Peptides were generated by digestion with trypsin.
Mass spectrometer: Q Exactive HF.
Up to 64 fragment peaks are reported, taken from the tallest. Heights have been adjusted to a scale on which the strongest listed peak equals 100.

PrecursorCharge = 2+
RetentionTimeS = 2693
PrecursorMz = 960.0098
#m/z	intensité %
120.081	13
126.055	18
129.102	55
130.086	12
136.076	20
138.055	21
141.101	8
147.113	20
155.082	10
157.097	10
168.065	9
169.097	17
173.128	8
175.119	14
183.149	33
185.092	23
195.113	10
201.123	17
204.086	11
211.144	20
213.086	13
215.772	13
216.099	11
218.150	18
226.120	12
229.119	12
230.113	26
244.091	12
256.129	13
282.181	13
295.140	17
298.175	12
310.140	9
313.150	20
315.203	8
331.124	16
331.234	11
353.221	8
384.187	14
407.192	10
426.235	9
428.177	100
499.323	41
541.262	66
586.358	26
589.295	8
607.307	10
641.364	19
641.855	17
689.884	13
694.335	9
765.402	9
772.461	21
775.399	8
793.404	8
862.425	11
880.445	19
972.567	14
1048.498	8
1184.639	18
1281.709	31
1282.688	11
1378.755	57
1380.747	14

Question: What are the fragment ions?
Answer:
129.10	y1-H2O
130.09	y1-NH3
147.11	y1
183.15	a2
201.12	y2-NH3
211.14	b2
218.15	y2
256.13	internal-SPA
282.18	internal-PAL
295.14	internal-PSQ-H2O
298.18	b3
310.14	internal-DPP
313.15	internal-PSQ
331.12	internal-SQD
331.23	y3
353.22	internal-PALA
407.19	internal-DPPP
426.24	b4
428.18	internal-PSQD
499.32	y5
541.26	b5
586.36	y6
607.31	internal-PPPDTV
641.36	y13(2+)
689.88	y14(2+)
772.46	y8
972.57	y10
1048.50	b10
1184.64	y12
1281.71	y13
1378.76	y14

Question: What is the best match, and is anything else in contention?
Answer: LPSQDPPPDTVSVSPALAK
Conf.: 99%

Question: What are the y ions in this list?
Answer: y1, y2, y3, y5, y6, y8, y10, y12, y13 and y14.